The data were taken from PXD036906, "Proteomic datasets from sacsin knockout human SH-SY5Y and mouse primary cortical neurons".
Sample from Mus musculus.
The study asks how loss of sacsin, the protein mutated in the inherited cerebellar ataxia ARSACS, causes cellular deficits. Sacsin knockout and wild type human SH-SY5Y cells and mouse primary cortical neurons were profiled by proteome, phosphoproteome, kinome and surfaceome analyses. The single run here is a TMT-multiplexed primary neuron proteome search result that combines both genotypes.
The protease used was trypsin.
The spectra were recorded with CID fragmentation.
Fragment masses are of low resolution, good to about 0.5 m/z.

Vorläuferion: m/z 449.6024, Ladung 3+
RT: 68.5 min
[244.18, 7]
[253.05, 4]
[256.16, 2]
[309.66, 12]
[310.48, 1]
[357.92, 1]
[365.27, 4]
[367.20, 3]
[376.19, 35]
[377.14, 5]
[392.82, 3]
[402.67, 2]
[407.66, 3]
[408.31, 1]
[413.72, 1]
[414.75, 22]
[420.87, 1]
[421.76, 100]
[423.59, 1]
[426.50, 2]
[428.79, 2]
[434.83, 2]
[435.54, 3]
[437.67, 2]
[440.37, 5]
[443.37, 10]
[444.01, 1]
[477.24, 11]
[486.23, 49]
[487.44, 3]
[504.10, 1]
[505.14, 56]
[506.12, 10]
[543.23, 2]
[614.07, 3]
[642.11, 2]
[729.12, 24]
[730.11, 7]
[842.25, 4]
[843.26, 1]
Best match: (+229.16)-AIEADIEK(+229.16) - near certain
Elemental formula: C54[13C]8H105N11[15N]2O19 | Calculated mass: 1345.7859 Da | Cleavages seen: 4 of 7 | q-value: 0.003
Fragment assignments: 376.19 y1 +K(+229.16), 505.14 y2 +E, 253.05 y2^2, 309.66 y3^2 +I, 367.20 y4^2 +D, 614.07 b4, 729.12 b5 +D, 365.27 b5^2, 842.25 b6 +I, 421.76 b6^2, 486.23 b7^2 +E, 477.24 b7-18^2, 443.37 prec-18^3, 377.14 y1 13C, 506.12 y2 13C, 730.11 b5 13C, 843.26 b6 13C